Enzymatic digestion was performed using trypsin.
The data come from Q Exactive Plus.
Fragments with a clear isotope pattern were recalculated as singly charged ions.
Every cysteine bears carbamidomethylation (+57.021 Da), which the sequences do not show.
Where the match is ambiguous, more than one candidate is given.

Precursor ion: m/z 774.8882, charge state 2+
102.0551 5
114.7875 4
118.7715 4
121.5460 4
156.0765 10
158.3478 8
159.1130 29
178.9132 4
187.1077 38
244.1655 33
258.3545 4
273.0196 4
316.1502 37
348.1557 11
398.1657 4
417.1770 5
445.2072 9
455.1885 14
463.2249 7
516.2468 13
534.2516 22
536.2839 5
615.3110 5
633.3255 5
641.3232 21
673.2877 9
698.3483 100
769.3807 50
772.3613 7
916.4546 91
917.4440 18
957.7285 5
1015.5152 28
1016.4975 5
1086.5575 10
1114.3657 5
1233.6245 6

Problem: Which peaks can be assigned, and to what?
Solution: 102.0551 [imm. E] | 159.1130 [a2] | 187.1077 [b2] | 244.1655 [y2] | 316.1502 [b3] | 348.1557 [int(EFA)] | 398.1657 [int(PAND)] | 445.2072 [b4-H2O] | 463.2249 [b4] | 516.2468 [b5-H2O] | 534.2516 [b5] | 615.3110 [b6-H2O] | 633.3255 [b6] | 641.3232 [y6] | 698.3483 [y7] | 769.3807 [y8] | 916.4546 [y9] | 1015.5152 [y10] | 1086.5575 [y11] | 1233.6245 [y12]

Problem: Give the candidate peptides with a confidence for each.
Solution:
1. SVEFAVFAGPANDPK: almost certain

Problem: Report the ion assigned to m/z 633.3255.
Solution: It is b6 at m/z 633.3255: the first 6 residues (SVEFAV), charge 1+.

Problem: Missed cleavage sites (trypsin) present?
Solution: None.

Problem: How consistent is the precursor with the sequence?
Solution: Referenced to the computed m/z of 774.8883, the error is -0.1 ppm.